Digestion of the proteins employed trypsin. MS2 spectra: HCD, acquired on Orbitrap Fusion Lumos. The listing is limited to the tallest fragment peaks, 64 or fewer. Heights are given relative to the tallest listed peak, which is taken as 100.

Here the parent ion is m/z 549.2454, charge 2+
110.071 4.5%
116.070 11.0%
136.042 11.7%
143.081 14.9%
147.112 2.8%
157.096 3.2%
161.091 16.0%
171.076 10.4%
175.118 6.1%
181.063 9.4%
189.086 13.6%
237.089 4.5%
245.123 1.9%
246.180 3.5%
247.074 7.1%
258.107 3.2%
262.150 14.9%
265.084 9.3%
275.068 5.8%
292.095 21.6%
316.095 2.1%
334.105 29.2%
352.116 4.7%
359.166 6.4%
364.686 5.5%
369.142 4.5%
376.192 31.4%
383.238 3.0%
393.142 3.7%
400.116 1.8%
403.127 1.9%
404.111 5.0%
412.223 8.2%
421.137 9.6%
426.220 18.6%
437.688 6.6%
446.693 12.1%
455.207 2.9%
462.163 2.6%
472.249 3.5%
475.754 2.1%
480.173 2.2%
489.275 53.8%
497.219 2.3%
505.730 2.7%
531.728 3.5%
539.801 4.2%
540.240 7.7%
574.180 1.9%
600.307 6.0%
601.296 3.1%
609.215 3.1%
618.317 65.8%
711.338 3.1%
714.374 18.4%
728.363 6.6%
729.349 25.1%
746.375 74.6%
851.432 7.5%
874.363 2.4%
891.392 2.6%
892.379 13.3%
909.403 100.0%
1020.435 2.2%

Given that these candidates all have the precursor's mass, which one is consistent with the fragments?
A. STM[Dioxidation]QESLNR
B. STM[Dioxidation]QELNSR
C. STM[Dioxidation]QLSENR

Answer B: STM[Dioxidation]QELNSR. How many b and y ions match? 11 for A, 13 for B and 9 for C.

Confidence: very likely
Explained peaks: 161.091 a2; 171.076 b2-18; 175.118 y1; 189.086 b2; 237.089 int. TM[Dioxidation]-28; 245.123 y2-17; 247.074 int. TM[Dioxidation]-18; 258.107 int. QE; 262.150 y2; 265.084 int. TM[Dioxidation]; 292.095 int. M[Dioxidation]Q; 334.105 b3-18; 352.116 b3; 359.166 y3-17; 364.686 y6-18(2+); 376.192 y3; 393.142 int. TM[Dioxidation]Q; 403.127 int. M[Dioxidation]QE-18; 421.137 int. M[Dioxidation]QE; 446.693 y7-17(2+); 455.207 y7(2+); 462.163 b4-18; 472.249 y4-17; 480.173 b4; 489.275 y4; 497.219 y8-17(2+); 505.730 y8(2+); 540.240 p-18(2+); 600.307 y5-18; 601.296 y5-17; 609.215 b5; 618.317 y5; 728.363 y6-18; 729.349 y6-17; 746.375 y6; 891.392 y7-18; 892.379 y7-17; 909.403 y7